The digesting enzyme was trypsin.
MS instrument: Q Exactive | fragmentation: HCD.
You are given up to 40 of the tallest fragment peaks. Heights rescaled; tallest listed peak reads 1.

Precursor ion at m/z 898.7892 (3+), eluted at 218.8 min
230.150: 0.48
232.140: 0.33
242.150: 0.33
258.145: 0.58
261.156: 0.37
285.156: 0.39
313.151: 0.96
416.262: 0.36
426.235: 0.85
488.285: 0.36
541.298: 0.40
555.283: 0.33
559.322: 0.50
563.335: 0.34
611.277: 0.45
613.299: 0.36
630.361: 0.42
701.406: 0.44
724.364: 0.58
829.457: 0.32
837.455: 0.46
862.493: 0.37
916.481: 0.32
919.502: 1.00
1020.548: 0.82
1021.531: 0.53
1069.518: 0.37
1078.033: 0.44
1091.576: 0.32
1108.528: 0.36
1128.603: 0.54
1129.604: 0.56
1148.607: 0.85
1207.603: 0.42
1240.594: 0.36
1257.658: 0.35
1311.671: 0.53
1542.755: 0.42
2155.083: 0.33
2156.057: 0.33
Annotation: y2 (232.140); int. ALG (242.150); int. LGN (285.156); y4 (416.262); y5 (563.335); y9 (919.502); y10 (1020.548); y11 (1091.576); y12 (1148.607); y13 (1311.671)
Possible peptides: {"DPGDQVILGNTC(+57.02)LYGATGGELFALGR": 0.90}
Formula: C117H184N32O39S | Monoisotopic mass: 2693.3119 Da | Intensity explained: 28% | Bond coverage: 8 of 25 | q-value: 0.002 | Specificity: one end was not made by the enzyme